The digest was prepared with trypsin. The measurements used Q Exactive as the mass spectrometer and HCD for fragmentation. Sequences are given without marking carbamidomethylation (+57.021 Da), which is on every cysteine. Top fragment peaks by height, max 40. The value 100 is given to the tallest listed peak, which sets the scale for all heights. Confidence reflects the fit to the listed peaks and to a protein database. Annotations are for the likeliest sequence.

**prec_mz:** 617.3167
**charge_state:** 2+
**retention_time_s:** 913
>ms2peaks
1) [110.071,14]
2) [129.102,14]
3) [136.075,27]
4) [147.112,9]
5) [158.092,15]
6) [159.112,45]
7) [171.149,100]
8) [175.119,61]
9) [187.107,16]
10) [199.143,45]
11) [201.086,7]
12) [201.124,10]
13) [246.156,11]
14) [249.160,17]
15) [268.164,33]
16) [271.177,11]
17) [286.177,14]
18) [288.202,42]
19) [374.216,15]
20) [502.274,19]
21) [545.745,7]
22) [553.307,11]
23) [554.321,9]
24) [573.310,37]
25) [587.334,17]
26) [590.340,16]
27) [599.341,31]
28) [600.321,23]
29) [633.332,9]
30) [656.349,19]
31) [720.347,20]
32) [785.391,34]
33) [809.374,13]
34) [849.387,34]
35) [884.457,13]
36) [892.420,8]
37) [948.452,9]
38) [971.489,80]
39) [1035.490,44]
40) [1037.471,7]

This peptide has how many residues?
Its length is 11 residues.

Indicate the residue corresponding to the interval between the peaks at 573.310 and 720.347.
The difference is 147.037, which corresponds to methionine (M) with oxidation, residue mass 147.035.

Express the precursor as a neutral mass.
Mass (neutral) 1232.619 Da, computed as (m/z − 1.00728) × 2.

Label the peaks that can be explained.
| m/z | ion |
|---|---|
| 175.119 | y1 |
| 246.156 | y2 |
| 374.216 | y3 |
| 502.274 | y4 |
| 573.310 | y5 |
| 720.347 | y6 |
| 849.387 | y7 |
| 948.452 | y8 |
| 1035.490 | y9 |
| 199.143 | b2 |
| 286.177 | b3 |
| 158.092 | y1-NH3 |
| 656.349 | y6-CH4SO |
| 785.391 | y7-CH4SO |
| 884.457 | y8-CH4SO |
| 971.489 | y9-CH4SO |
| 268.164 | b3-H2O |
| 171.149 | a2 |
| 159.112 | int VS-CO |
| 187.107 | int VS |

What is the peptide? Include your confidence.
VVSVEM(ox)AQQAR
Match confidence: almost certain, 99%

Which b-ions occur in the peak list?
b2 and b3.